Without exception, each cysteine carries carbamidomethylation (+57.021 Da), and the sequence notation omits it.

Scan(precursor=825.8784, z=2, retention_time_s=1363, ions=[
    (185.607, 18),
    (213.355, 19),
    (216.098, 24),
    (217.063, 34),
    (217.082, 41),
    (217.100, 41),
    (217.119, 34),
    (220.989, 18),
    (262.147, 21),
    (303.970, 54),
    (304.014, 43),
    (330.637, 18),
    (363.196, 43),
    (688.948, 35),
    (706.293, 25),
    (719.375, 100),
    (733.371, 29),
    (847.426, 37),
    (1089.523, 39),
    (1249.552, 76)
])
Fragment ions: 216.098 -> b2, 262.147 -> y2, 363.196 -> y3, 733.371 -> y6, 847.426 -> y7, 1089.523 -> y9, 1249.552 -> y10
Ranked matches:
#1 TNSVCNQNQEITSR, 0.99
Chemical formula: C63H107N23O27S
Calculated mass: 1649.7427 Da
Mass error: -0.3 ppm
Intensity explained: 36%
Cleavages seen: 7 of 13
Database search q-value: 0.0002
Species: Bos taurus
Neutral mass: 1649.742 Da
Order taken from the database: T1-N2, S3-V4, N6-Q7, Q9-I11, S13-R14

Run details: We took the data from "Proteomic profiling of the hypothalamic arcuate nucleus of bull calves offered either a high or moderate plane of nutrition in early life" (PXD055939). Material from Bos taurus was analysed. The study asks how a high versus moderate plane of nutrition from 2 to 12 weeks of age affects the proteome of the hypothalamic arcuate nucleus in dairy bull calves, in the context of earlier reproductive development. Arcuate nucleus tissue was collected at 12 weeks of age from calves in both diet groups and analysed by label-free proteomics, alongside miRNA and mRNA sequencing. Sample details: material: hypothalamic arcuate nucleus. Digested with trypsin. Spectra were acquired by HCD fragmentation; the instrument was Q Exactive HF.